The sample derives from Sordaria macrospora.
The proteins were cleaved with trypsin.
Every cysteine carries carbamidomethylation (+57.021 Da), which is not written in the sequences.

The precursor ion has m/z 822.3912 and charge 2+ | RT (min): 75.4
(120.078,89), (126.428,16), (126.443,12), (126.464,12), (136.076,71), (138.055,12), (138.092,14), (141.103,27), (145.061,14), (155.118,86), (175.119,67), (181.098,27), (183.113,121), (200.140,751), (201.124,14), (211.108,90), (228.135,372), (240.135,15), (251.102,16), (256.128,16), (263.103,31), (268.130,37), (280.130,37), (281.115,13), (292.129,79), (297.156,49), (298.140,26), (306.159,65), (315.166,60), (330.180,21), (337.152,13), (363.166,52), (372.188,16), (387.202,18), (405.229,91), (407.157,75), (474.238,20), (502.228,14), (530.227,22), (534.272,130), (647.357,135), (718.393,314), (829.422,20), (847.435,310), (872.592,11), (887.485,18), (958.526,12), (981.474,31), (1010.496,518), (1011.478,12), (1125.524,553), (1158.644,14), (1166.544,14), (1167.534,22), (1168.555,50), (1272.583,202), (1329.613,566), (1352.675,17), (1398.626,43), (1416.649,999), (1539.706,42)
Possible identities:
* NLSGFDYEALEVMR [0.99]
Modified residues: none
Molecular formula: C72H110N18O24S
Precursor mass error: +1.1 ppm
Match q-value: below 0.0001
Neutral mass: 1642.768 Da
Annotation: immonium Y (136.08), int SG (145.06), y1 (175.12), int LS-H2O (183.11), a2 (200.14), int LS (201.12), b2-NH3 (211.11), b2 (228.14), int FD (263.10), int SGF (292.13), b3-H2O (297.16), b3-NH3 (298.14), y2 (306.16), b3 (315.17), b4 (372.19), y3 (405.23), int SGFD (407.16), b5-NH3 (502.23), y4 (534.27), y5 (647.36), y6 (718.39), y7-H2O (829.42), y7 (847.44), y8 (1010.50), y9 (1125.52), y10 (1272.58), y11 (1329.61), y12-H2O (1398.63), y12 (1416.65)